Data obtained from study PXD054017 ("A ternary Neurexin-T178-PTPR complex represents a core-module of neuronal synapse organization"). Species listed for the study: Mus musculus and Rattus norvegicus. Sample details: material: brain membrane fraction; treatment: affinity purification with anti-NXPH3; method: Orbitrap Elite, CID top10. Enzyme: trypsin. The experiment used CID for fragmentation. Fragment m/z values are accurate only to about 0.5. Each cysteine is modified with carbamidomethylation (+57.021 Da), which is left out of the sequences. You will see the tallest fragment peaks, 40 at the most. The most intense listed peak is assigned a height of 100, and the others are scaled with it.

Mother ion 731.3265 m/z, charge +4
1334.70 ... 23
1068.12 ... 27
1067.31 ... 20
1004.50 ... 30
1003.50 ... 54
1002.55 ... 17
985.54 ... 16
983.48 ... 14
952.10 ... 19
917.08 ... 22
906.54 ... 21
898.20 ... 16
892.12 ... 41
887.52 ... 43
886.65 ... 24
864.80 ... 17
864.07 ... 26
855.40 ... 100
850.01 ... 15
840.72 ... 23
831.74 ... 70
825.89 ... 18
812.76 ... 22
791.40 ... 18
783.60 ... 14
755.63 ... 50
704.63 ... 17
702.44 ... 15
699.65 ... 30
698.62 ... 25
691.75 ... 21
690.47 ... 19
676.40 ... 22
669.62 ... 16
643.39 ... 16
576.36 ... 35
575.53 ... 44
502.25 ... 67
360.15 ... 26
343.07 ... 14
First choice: no peptide assigned